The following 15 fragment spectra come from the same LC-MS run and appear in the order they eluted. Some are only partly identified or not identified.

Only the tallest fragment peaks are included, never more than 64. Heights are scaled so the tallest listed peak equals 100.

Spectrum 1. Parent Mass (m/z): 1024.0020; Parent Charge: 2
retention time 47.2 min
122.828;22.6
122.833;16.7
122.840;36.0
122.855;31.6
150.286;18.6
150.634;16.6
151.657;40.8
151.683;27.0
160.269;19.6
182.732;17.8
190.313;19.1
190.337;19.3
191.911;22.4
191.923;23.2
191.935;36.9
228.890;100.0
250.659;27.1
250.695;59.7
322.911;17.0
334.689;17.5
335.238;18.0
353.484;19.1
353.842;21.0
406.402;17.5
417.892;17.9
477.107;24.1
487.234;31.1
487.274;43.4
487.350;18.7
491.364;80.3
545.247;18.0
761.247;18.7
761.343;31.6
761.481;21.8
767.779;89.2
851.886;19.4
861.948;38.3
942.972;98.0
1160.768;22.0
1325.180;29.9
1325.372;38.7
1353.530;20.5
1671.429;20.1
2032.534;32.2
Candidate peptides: unassigned

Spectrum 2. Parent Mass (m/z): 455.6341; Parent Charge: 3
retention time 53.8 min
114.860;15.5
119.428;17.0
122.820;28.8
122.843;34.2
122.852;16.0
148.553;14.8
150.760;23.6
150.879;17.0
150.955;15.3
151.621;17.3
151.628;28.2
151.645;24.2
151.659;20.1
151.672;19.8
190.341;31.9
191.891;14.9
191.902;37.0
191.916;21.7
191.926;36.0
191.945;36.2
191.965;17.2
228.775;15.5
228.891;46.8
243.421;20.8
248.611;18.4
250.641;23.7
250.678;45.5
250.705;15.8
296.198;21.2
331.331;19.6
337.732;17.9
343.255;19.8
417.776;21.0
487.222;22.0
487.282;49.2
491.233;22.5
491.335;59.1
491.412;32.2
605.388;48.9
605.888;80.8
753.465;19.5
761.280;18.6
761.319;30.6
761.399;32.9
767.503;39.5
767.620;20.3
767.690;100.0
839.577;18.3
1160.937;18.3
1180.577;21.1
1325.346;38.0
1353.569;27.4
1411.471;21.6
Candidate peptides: not identified

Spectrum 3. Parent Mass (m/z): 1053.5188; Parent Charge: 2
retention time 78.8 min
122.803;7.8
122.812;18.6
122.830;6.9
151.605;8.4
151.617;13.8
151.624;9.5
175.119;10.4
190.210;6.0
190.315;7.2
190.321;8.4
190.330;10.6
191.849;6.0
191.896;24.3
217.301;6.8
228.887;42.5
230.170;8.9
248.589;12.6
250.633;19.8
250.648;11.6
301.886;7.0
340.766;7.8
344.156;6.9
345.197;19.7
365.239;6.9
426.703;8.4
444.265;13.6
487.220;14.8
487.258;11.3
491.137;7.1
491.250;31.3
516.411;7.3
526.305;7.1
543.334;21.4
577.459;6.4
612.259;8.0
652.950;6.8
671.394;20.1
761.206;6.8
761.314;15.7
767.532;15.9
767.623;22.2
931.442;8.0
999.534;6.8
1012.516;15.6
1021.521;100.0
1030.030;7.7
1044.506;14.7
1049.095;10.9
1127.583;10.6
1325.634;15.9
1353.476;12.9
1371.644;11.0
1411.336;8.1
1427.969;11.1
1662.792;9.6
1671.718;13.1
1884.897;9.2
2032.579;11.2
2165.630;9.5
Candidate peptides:
  [TMT6plex]-DVVQGTSM[Oxidation]QPTLENGER [90%]
Backbone bonds with an ion: 5 of 16
Explained peaks:
| m/z | ion |
|---|---|
| 175.119 | y1 |
| 345.197 | b1 |
| 444.265 | b2 |
| 543.334 | b3 |
| 671.394 | b4 |
| 344.156 | y3-NH3 |
| 1371.644 | y13-CH4SO |
| 999.534 | b8-CH4SO |
| 1127.583 | b9-CH4SO |
| 1021.521 | precursor-CH4SO++ |
| 1044.506 | precursor-H2O++ |
| 230.170 | cleaved tag |

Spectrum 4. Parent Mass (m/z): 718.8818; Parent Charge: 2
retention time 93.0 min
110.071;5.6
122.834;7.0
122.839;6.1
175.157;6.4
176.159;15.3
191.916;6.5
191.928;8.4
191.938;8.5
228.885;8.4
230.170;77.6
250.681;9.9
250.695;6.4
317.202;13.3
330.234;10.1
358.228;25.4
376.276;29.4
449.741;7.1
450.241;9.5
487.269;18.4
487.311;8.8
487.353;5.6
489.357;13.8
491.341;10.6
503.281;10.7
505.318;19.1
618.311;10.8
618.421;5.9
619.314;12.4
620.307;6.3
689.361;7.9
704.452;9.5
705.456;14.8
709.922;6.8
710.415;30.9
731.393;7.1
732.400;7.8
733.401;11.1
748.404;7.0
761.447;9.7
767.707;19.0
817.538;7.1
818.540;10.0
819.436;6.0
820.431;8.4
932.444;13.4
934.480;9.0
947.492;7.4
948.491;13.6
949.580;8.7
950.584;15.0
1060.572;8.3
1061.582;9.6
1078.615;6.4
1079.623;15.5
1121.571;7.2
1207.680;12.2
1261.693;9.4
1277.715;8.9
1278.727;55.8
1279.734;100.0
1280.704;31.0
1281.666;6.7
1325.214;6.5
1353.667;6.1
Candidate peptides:
  [TMT6plex]-SWWQDEK[TMT6plex] [90%]
Backbone bonds with an ion: 5 of 6
Explained peaks:
| m/z | ion |
|---|---|
| 376.276 | y1 |
| 505.318 | y2 |
| 748.404 | y4 |
| 934.480 | y5 |
| 317.202 | b1 |
| 503.281 | b2 |
| 689.361 | b3 |
| 932.444 | b5 |
| 487.311 | y2-H2O |
| 230.170 | cleaved tag |
Apparently also in the isolation window: [TMT6plex]-QEMLSQLK[TMT6plex] (2+, m/z 717.92): b2 487.269, y2 489.357, b3 618.311, y4 704.452, b4 731.393, y5 817.538

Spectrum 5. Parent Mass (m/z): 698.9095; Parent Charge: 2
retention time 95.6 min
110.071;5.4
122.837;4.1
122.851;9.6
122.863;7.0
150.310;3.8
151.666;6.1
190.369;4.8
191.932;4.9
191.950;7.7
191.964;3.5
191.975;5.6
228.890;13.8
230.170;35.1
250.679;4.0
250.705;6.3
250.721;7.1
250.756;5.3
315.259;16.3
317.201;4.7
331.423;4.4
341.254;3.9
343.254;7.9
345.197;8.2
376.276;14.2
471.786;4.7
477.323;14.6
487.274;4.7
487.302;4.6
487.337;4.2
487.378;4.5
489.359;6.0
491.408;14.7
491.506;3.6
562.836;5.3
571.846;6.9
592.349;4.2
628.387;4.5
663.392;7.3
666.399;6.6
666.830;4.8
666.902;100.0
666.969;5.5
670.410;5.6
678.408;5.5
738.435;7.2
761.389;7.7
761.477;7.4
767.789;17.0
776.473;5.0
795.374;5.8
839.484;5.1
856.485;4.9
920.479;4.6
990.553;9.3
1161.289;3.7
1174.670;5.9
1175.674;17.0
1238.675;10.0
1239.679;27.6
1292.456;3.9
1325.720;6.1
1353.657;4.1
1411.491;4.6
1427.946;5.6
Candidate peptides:
  [TMT6plex]-IMM[Oxidation]IADTK[TMT6plex] [55%]
  [TMT6plex]-IM[Oxidation]MIADTK[TMT6plex] [35%]
Explained peaks, taking the likeliest candidate:
| m/z | ion |
|---|---|
| 376.276 | y1 |
| 477.323 | y2 |
| 592.349 | y3 |
| 663.392 | y4 |
| 776.473 | y5 |
| 343.254 | b1 |
| 920.479 | b6 |
| 990.553 | y7-CH4SO |
| 856.485 | b6-CH4SO |
| 315.259 | a1 |
| 666.902 | precursor-CH4SO++ |
| 230.170 | cleaved tag |

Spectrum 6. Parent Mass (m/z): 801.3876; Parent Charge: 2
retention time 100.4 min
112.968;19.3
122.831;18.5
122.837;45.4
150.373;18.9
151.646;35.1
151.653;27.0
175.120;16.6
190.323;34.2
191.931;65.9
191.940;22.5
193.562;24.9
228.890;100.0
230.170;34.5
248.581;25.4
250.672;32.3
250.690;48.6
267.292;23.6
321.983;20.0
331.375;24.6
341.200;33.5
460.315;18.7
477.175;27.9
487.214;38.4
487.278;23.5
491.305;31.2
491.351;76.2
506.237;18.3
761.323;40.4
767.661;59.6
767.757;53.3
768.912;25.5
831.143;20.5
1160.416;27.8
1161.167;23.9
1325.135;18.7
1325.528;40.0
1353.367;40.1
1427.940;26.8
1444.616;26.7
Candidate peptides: unidentified

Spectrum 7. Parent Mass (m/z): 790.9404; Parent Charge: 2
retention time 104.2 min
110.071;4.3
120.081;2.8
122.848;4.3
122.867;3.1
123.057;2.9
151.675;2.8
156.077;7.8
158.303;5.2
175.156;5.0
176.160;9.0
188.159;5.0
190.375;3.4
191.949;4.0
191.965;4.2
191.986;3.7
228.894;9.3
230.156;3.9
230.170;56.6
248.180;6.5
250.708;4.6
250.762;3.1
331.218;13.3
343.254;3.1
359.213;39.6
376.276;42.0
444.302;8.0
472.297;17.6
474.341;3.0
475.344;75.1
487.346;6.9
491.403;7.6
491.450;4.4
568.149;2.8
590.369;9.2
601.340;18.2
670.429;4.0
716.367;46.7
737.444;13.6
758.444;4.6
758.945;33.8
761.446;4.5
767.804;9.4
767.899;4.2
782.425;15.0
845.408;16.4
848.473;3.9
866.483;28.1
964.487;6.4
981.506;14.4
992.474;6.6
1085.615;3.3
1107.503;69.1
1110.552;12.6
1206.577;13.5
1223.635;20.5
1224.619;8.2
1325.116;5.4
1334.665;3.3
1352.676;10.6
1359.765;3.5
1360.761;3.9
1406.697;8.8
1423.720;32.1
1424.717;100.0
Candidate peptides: unidentified

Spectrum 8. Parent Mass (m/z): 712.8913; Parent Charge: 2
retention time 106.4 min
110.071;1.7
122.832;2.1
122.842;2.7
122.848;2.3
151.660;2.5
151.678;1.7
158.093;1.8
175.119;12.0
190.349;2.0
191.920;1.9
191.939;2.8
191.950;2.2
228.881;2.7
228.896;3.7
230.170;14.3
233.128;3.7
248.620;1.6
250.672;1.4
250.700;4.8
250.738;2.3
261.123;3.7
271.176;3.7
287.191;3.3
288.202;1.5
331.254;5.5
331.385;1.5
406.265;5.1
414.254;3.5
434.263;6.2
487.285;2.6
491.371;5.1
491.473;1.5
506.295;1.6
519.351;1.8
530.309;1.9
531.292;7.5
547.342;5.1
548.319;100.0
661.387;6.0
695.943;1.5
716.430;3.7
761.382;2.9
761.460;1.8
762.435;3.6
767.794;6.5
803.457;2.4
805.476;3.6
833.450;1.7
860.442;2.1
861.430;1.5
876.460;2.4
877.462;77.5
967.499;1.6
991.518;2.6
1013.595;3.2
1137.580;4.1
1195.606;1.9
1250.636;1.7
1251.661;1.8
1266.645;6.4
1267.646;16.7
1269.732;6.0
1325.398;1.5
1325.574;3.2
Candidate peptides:
  [TMT6plex]-GFINTDPYLR [99%]
Backbone bonds with an ion: 8 of 9
Explained peaks:
| m/z | ion |
|---|---|
| 175.119 | y1 |
| 288.202 | y2 |
| 548.319 | y4 |
| 991.518 | y8 |
| 287.191 | b1 |
| 434.263 | b2 |
| 547.342 | b3 |
| 661.387 | b4 |
| 762.435 | b5 |
| 877.462 | b6 |
| 1137.580 | b8 |
| 158.093 | y1-NH3 |
| 271.176 | y2-NH3 |
| 530.309 | y4-H2O |
| 531.292 | y4-NH3 |
| 860.442 | b6-NH3 |
| 406.265 | a2 |
| 519.351 | a3 |
| 233.128 | int PY-CO |
| 261.123 | int PY |
| 230.170 | cleaved tag |

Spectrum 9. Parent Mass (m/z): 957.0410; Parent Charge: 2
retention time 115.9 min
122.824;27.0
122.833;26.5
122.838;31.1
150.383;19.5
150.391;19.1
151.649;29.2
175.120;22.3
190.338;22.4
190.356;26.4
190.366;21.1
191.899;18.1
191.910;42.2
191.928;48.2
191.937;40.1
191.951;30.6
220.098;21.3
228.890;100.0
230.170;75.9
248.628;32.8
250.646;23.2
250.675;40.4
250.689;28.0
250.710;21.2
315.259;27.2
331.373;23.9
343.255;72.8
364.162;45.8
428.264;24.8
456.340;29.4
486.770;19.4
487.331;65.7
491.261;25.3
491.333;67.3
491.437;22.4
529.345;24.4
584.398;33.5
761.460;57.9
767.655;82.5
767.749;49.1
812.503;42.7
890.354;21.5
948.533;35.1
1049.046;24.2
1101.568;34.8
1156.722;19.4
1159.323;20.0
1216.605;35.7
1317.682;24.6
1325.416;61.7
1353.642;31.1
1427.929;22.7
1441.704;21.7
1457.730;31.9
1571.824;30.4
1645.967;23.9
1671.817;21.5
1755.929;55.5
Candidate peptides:
  [TMT6plex]-LIQIDSANGNELAVAR [90%]
Backbone bonds with an ion: 7 of 15
Explained peaks:
| m/z | ion |
|---|---|
| 175.120 | y1 |
| 529.345 | y5 |
| 1101.568 | y11 |
| 1216.605 | y12 |
| 1457.730 | y14 |
| 343.255 | b1 |
| 456.340 | b2 |
| 584.398 | b3 |
| 812.503 | b5 |
| 315.259 | a1 |
| 948.533 | precursor-NH3++ |
| 230.170 | cleaved tag |

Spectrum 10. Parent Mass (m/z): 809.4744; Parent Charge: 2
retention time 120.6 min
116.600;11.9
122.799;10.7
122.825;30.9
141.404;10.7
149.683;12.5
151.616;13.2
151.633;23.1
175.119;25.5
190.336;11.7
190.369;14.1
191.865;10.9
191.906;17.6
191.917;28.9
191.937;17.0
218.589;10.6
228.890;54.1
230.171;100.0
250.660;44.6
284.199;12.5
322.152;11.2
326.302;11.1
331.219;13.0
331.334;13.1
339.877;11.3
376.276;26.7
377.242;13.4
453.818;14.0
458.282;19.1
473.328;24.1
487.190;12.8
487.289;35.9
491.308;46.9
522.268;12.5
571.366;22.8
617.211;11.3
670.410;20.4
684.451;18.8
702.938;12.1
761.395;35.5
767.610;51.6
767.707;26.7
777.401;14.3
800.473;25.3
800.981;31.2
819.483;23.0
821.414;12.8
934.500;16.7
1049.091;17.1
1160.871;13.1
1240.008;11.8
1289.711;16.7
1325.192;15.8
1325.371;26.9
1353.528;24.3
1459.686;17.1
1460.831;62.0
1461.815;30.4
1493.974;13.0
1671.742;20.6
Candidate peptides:
  [TMT6plex]-VELILEDSNK[TMT6plex] [90%]
Backbone bonds with an ion: 6 of 9
Explained peaks:
| m/z | ion |
|---|---|
| 376.276 | y1 |
| 821.414 | y5 |
| 934.500 | y6 |
| 1289.711 | y9 |
| 458.282 | b2 |
| 571.366 | b3 |
| 684.451 | b4 |
| 800.473 | precursor-H2O++ |
| 230.171 | cleaved tag |
| 800.981 | precursor-H2O++ isotope |

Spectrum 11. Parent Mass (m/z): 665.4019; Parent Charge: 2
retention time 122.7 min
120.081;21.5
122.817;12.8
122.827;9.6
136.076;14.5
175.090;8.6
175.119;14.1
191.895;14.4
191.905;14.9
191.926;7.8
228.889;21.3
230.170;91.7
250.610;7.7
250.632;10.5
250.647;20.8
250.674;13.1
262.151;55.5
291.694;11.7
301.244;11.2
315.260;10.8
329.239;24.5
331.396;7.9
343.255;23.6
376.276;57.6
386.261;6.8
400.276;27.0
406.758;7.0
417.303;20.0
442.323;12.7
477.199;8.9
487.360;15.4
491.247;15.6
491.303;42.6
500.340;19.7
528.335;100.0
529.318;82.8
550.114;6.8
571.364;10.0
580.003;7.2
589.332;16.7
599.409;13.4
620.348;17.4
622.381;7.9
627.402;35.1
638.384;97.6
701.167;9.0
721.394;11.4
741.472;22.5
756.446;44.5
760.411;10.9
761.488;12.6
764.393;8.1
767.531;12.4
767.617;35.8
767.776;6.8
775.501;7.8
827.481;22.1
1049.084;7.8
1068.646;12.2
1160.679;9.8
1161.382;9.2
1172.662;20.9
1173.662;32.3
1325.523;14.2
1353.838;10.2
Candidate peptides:
  [TMT6plex]-VIAIDIVDSR [90%]
Backbone bonds with an ion: 5 of 9
Explained peaks:
| m/z | ion |
|---|---|
| 175.119 | y1 |
| 262.151 | y2 |
| 589.332 | y5 |
| 329.239 | b1 |
| 442.323 | b2 |
| 741.472 | b5 |
| 1068.646 | b8 |
| 301.244 | a1 |
| 230.170 | cleaved tag |

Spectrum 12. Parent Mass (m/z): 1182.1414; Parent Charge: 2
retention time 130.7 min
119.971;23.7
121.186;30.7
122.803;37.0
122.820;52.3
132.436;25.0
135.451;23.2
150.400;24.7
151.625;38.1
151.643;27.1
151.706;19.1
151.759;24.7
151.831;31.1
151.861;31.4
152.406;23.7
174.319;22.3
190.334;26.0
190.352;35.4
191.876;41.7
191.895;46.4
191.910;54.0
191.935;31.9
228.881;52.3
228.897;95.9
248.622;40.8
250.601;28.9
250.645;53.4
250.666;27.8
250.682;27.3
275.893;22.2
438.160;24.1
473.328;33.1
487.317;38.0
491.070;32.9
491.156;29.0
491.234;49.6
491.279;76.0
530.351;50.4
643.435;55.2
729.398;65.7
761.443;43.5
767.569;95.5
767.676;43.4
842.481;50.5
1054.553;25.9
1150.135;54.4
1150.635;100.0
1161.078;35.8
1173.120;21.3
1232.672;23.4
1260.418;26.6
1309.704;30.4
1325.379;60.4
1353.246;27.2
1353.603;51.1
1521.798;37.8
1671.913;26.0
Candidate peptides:
  [TMT6plex]-VVEGDIPDGYM[Oxidation]ALDIGPK[TMT6plex] [90%]
Backbone bonds with an ion: 6 of 17
Explained peaks:
| m/z | ion |
|---|---|
| 473.328 | y2 |
| 530.351 | y3 |
| 643.435 | y4 |
| 1309.704 | y10 |
| 729.398 | b5 |
| 842.481 | b6 |
| 1054.553 | b8 |
| 1150.135 | precursor-CH4SO++ |
| 1173.120 | precursor-H2O++ |
| 1150.635 | precursor-CH4SO++ isotope |

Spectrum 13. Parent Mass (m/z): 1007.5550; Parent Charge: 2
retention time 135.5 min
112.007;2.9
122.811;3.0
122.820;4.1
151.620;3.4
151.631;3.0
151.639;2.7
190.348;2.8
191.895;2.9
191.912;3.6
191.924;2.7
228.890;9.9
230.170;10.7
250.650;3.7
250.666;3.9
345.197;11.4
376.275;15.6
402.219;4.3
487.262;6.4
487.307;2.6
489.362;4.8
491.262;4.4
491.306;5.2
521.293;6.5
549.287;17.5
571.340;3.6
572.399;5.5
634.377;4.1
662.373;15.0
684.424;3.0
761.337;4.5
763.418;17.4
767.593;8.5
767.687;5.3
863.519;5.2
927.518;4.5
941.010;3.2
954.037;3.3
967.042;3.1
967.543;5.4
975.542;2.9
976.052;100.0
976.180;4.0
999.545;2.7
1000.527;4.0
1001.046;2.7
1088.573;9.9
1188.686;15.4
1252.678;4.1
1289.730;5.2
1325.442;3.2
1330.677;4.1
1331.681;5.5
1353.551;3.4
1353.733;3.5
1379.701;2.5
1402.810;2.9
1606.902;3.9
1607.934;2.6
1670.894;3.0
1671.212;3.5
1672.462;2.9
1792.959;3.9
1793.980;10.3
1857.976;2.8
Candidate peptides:
  [TMT6plex]-NGFITPLDQYM[Oxidation]LK[TMT6plex] [90%]
Backbone bonds with an ion: 6 of 12
Explained peaks:
| m/z | ion |
|---|---|
| 376.275 | y1 |
| 489.362 | y2 |
| 927.518 | y5 |
| 1252.678 | y8 |
| 1353.733 | y9 |
| 1670.894 | y12 |
| 572.399 | y3-CH4SO |
| 863.519 | y5-CH4SO |
| 1188.686 | y8-CH4SO |
| 1289.730 | y9-CH4SO |
| 1402.810 | y10-CH4SO |
| 1606.902 | y12-CH4SO |
| 230.170 | cleaved tag |

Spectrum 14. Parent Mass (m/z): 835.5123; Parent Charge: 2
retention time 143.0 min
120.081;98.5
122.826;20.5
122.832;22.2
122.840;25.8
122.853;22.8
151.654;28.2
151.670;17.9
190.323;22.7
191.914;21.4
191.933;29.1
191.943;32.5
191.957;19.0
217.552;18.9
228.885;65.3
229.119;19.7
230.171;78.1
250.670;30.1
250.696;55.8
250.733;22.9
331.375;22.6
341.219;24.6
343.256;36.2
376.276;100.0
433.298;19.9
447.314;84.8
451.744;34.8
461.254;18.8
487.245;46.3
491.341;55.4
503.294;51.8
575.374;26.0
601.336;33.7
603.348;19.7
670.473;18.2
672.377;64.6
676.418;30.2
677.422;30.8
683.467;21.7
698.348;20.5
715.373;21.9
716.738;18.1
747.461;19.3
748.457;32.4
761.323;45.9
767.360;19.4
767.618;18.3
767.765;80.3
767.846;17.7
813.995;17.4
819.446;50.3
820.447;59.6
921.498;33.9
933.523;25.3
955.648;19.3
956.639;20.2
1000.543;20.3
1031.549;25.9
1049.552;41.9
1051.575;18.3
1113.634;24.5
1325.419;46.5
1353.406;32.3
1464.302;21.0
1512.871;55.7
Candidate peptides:
  [TMT6plex]-LTLISVVPDINTR [90%]
Backbone bonds with an ion: 5 of 12
Explained peaks:
| m/z | ion |
|---|---|
| 503.294 | y4 |
| 715.373 | y6 |
| 1000.543 | y9 |
| 1113.634 | y10 |
| 343.256 | b1 |
| 670.473 | b4 |
| 955.648 | b7 |
| 698.348 | y6-NH3 |
| 230.171 | cleaved tag |
Apparently also in the isolation window: [TMT6plex]-ELEAFTQFGSDLDAATQAK[TMT6plex] (3+, m/z 834.11): y1 376.276, y2 447.314, y3 575.374, b4 672.377, y4 676.418, y5 747.461, b5 819.446, y7 933.523

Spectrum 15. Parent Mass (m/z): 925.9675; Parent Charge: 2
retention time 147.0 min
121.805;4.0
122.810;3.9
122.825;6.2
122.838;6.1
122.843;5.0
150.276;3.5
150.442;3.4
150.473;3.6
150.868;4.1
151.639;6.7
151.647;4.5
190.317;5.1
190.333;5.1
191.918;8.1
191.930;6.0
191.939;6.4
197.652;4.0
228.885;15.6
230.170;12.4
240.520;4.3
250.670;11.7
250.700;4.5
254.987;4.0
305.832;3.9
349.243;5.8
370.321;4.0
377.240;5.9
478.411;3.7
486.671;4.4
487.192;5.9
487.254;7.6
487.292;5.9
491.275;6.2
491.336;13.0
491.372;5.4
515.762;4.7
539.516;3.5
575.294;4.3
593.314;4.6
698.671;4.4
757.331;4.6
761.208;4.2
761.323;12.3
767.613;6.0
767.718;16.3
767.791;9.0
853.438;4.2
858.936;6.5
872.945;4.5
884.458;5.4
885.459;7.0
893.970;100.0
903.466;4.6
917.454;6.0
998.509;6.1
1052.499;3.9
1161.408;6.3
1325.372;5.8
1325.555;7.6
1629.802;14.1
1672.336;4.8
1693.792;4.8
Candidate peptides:
  [TMT6plex]-FSEM[Oxidation]LNYTALFNR [90%]
Backbone bonds with an ion: 4 of 12
Explained peaks:
| m/z | ion |
|---|---|
| 884.458 | y7 |
| 998.509 | y8 |
| 377.240 | b1 |
| 593.314 | b3 |
| 853.438 | b5 |
| 349.243 | a1 |
| 893.970 | precursor-CH4SO++ |
| 917.454 | precursor-NH3++ |
| 230.170 | cleaved tag |

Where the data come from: The biological material was derived from Lacticaseibacillus rhamnosus. Conditions of this sample: strain: BS-Pro-8 (KCTC 15876BP); material: bacterial vesicles (extracellular vesicles and cell-derived vesicles, pooled); method: TMT 6-plex, nano-LC C18, Orbitrap Exploris 480; tmt channels: extracellular vesicles and cell-derived vesicles. Cleavage enzyme: trypsin. The experiment used HCD for fragmentation.